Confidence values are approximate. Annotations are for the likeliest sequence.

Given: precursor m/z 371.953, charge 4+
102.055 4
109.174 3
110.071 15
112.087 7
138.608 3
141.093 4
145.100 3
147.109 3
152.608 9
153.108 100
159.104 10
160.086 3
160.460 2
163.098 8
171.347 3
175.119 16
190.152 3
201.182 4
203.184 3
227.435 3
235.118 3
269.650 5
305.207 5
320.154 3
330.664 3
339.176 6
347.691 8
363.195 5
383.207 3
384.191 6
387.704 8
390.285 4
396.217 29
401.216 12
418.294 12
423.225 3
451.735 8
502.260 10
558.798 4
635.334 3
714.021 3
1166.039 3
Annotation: 102.055 imm(E), 110.071 imm(H), 112.087 imm(R-NH3), 175.119 y1, 339.176 y5-NH3++, 347.691 y5++, 383.207 y3-H2O, 384.191 y3-NH3, 387.704 y6-NH3++, 396.217 y6++, 401.216 y3, 418.294 b1, 451.735 y7-H2O++
Proposed sequence: [iTRAQ8plex]-LM[Oxidation]EPHRPER 0.99
PTMs: an iTRAQ 8-plex tag on the N-terminus and oxidation on M2; Calculated monoisotopic mass: 1483.7872 Da; Cleavages seen: 5 of 8; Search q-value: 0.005; Order taken from the database: M2-E3, H5-R6, P7-E8

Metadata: This sample is of Capra hircus origin. Sample details: strain: Anhui white goat; material: ovary; itraq mix: prepubertal and pubertal ovaries. The enzyme used for digestion was trypsin. Instrument used: Q Exactive HF.